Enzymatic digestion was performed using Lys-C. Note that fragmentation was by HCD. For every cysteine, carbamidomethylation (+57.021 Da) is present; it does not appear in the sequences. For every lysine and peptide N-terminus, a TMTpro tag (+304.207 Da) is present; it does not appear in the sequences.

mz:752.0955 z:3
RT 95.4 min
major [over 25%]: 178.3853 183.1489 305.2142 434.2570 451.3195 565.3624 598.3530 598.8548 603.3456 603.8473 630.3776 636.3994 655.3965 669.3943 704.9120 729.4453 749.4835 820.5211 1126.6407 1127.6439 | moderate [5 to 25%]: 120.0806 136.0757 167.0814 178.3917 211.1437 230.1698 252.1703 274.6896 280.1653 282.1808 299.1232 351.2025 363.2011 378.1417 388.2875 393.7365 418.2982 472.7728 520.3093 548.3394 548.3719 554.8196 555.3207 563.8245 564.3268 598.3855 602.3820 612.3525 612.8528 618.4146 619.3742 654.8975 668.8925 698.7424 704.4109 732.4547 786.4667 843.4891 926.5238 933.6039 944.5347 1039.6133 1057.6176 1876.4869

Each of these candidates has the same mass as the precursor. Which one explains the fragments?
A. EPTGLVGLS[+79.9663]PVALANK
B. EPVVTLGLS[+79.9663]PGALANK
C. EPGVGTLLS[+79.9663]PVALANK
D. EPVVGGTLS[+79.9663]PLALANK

Candidate D.

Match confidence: 0.99
Peak identities: y1 = 451.3195 | y2 = 565.3624 | y3 = 636.3994 | y4 = 749.4835 | y5 = 820.5211 | y6 = 933.6039 | b1 = 434.2570 | b3 = 630.3776 | b4 = 729.4453 | b5 = 786.4667 | b6 = 843.4891 | b7 = 944.5347 | b8 = 1057.6176 | y2-NH3 = 548.3394 | y3-NH3 = 619.3742 | y4-NH3 = 732.4547 | b7-H2O = 926.5238 | b8-H2O = 1039.6133 | b9-H3PO4 = 1126.6407 | a3 = 602.3820 | precursor^2 = 1127.6439 | internal PL-CO = 183.1489 | internal PL = 211.1437 | internal PLA = 282.1808 | internal LS[+79.9663]P = 378.1417 | cleaved tag = 305.2142